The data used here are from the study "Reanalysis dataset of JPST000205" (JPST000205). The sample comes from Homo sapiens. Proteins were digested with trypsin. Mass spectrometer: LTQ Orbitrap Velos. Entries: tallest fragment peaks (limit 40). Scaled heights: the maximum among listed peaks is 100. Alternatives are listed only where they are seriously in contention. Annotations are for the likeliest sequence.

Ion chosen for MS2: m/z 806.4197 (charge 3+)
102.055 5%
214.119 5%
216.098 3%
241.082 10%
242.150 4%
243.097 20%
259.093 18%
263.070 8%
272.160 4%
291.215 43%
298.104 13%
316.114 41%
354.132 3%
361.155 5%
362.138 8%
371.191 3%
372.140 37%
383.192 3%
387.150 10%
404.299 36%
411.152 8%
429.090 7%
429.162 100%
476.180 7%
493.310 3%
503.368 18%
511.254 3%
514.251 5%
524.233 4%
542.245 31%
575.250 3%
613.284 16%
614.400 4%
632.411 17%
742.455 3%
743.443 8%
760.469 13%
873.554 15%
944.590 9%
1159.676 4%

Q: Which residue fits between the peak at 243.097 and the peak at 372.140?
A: Subtraction gives 129.043, which matches the residue mass of glutamate (E) (129.043).

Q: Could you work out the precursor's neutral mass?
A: The neutral mass is 2416.237 Da, from (m/z − 1.00728) × 3.

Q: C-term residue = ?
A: K, lysine.

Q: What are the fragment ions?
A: 291.215 (y1 +K[iTRAQ4plex]), 404.299 (y2 +L), 503.368 (y3 +V), 632.411 (y4 +E), 760.469 (y5 +Q), 873.554 (y6 +L), 944.590 (y7 +A), 1159.676 (y9 +NT), 243.097 (b2 +[Acetyl]-AE), 372.140 (b3 +E), 429.162 (b4 +G), 542.245 (b5 +I), 613.284 (b6 +A), 614.400 (y4-H2O), 742.455 (y5-H2O), 743.443 (y5-NH3), 354.132 (b3-H2O), 411.152 (b4-H2O), 524.233 (b5-H2O), 514.251 (a5), 214.119 (int(VN)), 216.098 (int(NT)), 241.082 (int(EE-H2O)), 242.150 (int(LQ)), 259.093 (int(EE)), 263.070 (int(M[Oxidation]D)), 298.104 (int(EEG-H2O)), 316.114 (int(EEG)), 361.155 (int(GGVM[Oxidation])), 362.138 (int(VM[Oxidation]D)), 371.191 (int(LQE)), 476.180 (int(M[Oxidation]DVN)), 102.055 (imm. E)

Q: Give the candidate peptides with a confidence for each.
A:
1) [Acetyl]-AEEGIAAGGVM[Oxidation]DVNTALQEVLK[iTRAQ4plex] [99%]

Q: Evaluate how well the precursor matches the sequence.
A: By calculation the m/z is 806.4165, which means an error of +3.9 ppm.

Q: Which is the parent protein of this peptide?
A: Small ribosomal subunit protein eS12 (RPS12, P25398), residues 2 to 23.

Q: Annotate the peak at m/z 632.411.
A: At m/z 632.411: y4, corresponding to the last 4 residues (EVLK), charge 1+.

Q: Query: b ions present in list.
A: b2, b3, b4, b5 and b6.